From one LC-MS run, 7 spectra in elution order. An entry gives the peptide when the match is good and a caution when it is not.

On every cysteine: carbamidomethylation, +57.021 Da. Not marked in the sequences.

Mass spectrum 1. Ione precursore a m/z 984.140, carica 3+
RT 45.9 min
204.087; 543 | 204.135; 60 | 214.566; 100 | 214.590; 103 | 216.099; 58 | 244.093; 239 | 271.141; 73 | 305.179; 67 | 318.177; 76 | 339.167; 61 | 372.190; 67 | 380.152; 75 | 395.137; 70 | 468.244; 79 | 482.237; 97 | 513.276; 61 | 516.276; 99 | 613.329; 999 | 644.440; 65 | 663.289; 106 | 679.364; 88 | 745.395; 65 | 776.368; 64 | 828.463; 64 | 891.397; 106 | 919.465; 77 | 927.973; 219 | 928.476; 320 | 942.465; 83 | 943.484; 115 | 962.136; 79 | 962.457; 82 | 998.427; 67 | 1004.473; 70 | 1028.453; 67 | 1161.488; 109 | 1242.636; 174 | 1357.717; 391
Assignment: NTNVLREDKIFNEM(ox)EAHDLGCGAGGGK as its M+2 isotope
Confidence in the match: fairly high, 85%
Not ruled out: NTNVLREDKIFN(deam)EM(ox)EAHDLGCGAGGGK as its M+1 isotope, very low, 5%
The extra dalton could be deamidation or an isotope peak.
Modifications: oxidation on M14
Elemental formula: C121H194N38O44S2
Calculated monoisotopic mass: 2947.3553 Da
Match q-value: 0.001
Matched peaks, assuming the first: y2 204.135, b2 216.099, y4 318.177, y5-NH3 372.190, y8 663.289, y9 776.368, y10 891.397, b8 942.465, y11 1028.453

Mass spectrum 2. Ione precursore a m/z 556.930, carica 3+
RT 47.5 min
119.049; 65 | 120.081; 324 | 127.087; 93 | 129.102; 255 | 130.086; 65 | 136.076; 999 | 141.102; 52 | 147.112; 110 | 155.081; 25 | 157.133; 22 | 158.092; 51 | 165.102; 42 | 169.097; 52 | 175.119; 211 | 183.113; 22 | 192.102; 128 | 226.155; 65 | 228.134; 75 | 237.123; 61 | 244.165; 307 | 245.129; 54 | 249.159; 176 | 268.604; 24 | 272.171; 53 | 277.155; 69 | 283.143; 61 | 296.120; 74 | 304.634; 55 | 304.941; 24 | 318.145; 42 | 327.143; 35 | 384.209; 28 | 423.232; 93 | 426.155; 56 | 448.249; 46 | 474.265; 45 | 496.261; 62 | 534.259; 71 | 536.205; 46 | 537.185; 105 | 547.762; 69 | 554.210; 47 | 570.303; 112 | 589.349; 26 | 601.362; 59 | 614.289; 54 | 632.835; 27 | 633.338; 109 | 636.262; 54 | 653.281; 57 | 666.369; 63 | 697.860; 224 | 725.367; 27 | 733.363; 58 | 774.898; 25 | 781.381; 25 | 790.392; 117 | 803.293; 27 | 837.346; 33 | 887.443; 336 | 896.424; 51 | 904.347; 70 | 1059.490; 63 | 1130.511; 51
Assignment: QCHQVQPGYFFTR as its M+1 isotope
Confidence in the match: high, 99%
Modifications: only the fixed ones
Elemental formula: C75H106N22O20S
Calculated monoisotopic mass: 1666.7674 Da
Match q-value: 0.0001
Protein's organism: Dreissena polymorpha
Matched peaks: imm F 120.081, internal-PG-CO 127.087, imm Y 136.076, internal-PG 155.081, y1-NH3 158.092, y1 175.119, internal-QV 228.134, b4-H2O^2+ 268.604, b5-H2O^2+ 318.145, b5^2+ 327.143, y3 423.232, b3 426.155, b4-H2O 536.205, b4-NH3 537.185, b4 554.210, y4 570.303, b5-NH3 636.262, b5 653.281, y5 733.363, y6 790.392, y7 887.443

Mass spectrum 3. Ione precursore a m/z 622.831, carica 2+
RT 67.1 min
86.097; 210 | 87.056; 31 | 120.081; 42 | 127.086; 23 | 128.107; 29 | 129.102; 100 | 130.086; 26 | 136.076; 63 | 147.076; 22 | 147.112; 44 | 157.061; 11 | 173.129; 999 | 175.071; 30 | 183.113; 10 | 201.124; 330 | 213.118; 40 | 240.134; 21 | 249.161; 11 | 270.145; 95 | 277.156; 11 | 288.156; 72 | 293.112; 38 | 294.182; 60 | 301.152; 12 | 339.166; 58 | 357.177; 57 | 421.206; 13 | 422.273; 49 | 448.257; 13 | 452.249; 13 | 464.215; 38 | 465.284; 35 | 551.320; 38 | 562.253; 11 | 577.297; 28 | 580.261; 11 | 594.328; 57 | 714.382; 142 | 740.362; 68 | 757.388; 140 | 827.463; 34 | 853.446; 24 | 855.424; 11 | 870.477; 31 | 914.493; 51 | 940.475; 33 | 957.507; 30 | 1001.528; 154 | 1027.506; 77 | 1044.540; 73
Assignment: SLSSIYEK(carb)FK
Confidence in the match: fairly high, 90%
Modifications: carbamylation on K8
Elemental formula: C57H89N13O18
Calculated monoisotopic mass: 1243.6449 Da
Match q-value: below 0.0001
Protein's organism: Dreissena polymorpha
Matched peaks: imm L/I 86.097, imm F 120.081, y1-H2O 129.102, y1-NH3 130.086, imm Y 136.076, internal-SS-CO 147.076, y1 147.112, internal-SS-H2O 157.061, a2 173.129, internal-SS 175.071, b2-H2O 183.113, b2 201.124, b3-H2O 270.145, y2-NH3 277.156, b3 288.156, internal-YE 293.112, y2 294.182, internal-EK(carb) 301.152, b4-H2O 357.177, y3-NH3 448.257, internal-YEK(carb) 464.215, y3 465.284, y4-NH3 577.297, y4 594.328, y5-NH3 740.362, y5 757.388, y6-NH3 853.446, y6 870.477, y7-NH3 940.475, y7 957.507, y8-NH3 1027.506, y8 1044.540

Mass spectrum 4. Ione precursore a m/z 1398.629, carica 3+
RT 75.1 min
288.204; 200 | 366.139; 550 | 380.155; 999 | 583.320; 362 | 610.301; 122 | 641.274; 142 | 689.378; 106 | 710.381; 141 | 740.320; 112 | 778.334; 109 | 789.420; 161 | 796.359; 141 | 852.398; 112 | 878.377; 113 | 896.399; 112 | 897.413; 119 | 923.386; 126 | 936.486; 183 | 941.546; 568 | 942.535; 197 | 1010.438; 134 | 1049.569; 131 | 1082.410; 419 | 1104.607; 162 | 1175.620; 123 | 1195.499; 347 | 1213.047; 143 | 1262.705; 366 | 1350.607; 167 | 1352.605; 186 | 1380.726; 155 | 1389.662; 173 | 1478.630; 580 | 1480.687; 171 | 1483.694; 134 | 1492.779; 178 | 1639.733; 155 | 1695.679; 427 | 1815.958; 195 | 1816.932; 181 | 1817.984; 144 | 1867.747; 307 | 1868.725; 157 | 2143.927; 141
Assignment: WQQHSQTPSGNVWALDNVYLGDGCPWLCSGHGYCNK as its M+2 isotope
Confidence in the match: medium, 80%
Not ruled out: WQQHSQTPSGNVWALDN(deam)VYLGDGCPWLCSGHGYCNK as its M+1 isotope, very low, 5%
The extra dalton could be deamidation or an isotope peak.
Protein's organism: Dreissena polymorpha
Matched peaks, assuming the first: y5 641.274, y6 778.334, b15-NH3^2+ 852.398, b7-H2O 878.377, b7 896.399, y9 1082.410, y10 1195.499, b12 1350.607, y12 1478.630, y29-H2O^2+ 1639.733, y14 1695.679, y16 1867.747

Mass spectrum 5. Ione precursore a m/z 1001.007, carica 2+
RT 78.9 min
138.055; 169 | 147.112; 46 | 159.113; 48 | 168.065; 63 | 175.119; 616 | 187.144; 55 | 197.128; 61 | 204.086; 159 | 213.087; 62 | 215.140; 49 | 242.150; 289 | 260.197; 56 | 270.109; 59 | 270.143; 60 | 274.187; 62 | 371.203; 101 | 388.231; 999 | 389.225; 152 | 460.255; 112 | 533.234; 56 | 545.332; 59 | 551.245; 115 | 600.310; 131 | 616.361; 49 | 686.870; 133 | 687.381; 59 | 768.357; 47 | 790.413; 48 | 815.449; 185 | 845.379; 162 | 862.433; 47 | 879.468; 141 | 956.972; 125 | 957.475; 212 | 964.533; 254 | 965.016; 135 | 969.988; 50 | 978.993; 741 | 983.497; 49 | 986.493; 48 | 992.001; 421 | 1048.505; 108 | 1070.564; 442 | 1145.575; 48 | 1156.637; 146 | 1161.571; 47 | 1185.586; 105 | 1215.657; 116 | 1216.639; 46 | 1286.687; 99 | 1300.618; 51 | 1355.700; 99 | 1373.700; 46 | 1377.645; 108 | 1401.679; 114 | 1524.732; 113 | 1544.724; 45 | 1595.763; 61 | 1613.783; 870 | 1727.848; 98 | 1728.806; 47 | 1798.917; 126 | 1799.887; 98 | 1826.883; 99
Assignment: AAVFAFSEITIQTPDNVR with a sodium ion in place of a proton (+21.982 Da) (unlocalised)
Confidence in the match: low, 40%
Matched peaks: y1 175.119, internal-IT-CO 187.144, internal-IT-H2O 197.128, internal-PD 213.087, internal-IT 215.140, b3 242.150, y2 274.187, y3 388.231, b5 460.255, y5 600.310, b8 845.379, y17-NH3^2+ 956.972, y17-NH3^2+ 13C 957.475, p-H2O^2+ 992.001, y10 1156.637, y13-NH3 1524.732, b15-H2O 1595.763, b15 1613.783, b17 1826.883

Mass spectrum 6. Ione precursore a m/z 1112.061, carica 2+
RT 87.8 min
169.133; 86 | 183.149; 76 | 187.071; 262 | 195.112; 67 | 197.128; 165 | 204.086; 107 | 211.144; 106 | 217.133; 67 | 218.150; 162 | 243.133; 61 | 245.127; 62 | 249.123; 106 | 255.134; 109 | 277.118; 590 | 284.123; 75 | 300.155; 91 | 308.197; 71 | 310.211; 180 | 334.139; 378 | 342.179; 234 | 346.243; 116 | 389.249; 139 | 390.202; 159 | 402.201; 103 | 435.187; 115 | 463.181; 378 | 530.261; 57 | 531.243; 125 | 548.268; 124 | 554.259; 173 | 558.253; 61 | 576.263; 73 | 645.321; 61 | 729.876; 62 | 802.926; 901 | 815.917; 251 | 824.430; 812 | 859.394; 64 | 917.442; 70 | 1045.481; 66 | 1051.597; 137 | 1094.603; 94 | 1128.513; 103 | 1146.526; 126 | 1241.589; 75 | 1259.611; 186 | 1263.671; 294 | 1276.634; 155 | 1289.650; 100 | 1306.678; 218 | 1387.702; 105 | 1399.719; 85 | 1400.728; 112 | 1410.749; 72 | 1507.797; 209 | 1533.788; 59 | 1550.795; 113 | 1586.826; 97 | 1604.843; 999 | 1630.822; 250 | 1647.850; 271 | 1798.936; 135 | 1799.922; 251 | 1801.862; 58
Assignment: GEFELPPFPDFGTWTIK(carb)AK
Confidence in the match: medium, 80%
Matched peaks: b2 187.071, y2 218.150, internal-LPP 308.197, b3 334.139, internal-PPF 342.179, y3 389.249, internal-FEL 390.202, a4 435.187, b4 463.181, a5 548.268, internal-PPFPD 554.259, b5-H2O 558.253, b5 576.263, y14-NH3^2+ 815.917, y14^2+ 824.430, b8 917.442, y9 1094.603, y11-NH3 1289.650, y11 1306.678, y13 1550.795, y14-NH3 1630.822, y14 1647.850

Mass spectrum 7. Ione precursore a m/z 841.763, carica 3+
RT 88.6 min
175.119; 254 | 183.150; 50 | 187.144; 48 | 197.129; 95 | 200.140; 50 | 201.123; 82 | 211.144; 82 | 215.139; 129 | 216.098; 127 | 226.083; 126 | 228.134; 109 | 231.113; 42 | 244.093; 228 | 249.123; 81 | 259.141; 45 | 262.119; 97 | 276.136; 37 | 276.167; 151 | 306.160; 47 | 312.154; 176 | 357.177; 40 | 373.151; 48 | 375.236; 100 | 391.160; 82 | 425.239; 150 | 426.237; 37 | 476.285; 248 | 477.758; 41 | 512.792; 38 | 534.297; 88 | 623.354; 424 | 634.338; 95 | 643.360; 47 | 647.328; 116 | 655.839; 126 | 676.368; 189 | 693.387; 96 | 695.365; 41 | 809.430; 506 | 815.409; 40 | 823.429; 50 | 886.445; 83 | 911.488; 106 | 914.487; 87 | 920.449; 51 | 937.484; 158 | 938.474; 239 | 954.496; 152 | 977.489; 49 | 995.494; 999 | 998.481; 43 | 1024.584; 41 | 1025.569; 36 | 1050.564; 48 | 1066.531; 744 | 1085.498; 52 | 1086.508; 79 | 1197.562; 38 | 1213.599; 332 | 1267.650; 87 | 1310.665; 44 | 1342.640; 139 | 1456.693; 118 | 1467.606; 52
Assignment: IPVDPK(carb)FNINEFAGEWFTVTR
Confidence in the match: fairly high, 90%
Modifications: carbamylation on K6
Elemental formula: C118H171N29O33
Calculated monoisotopic mass: 2522.2594 Da
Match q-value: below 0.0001
Protein's organism: Dreissena polymorpha
Matched peaks: y1 175.119, a2 183.150, internal-PV 197.129, internal-NI-CO 200.140, internal-TV 201.123, b2 211.144, internal-NE-CO 216.098, internal-NE-H2O 226.083, internal-NI 228.134, internal-FT-H2O 231.113, internal-NE 244.093, internal-FT 249.123, y2-NH3 259.141, internal-FN 262.119, internal-FAG 276.136, y2 276.167, internal-PVD 312.154, internal-INE 357.177, internal-GEW 373.151, y3 375.236, internal-NEF 391.160, b4 425.239, y4 476.285, b8^2+ 477.758, b9^2+ 534.297, y5 623.354, internal-PK(carb)FNI 643.360, b11-NH3^2+ 647.328, b11^2+ 655.839, b6-NH3 676.368, b6 693.387, y6 809.430, b7-NH3 823.429, b8-NH3 937.484, y7 938.474, b8 954.496, y8-H2O 977.489, y8 995.494, b9-NH3 1050.564, y9 1066.531, y10 1213.599, b11 1310.665, y11 1342.640, y12 1456.693

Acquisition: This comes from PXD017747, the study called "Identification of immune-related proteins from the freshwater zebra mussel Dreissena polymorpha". Derived from Dreissena polymorpha. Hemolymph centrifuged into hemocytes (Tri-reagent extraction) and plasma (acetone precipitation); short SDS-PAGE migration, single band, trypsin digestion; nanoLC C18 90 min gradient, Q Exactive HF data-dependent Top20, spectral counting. The peptides come from proteins digested with trypsin. Measurements were performed with Q Exactive HF as the instrument.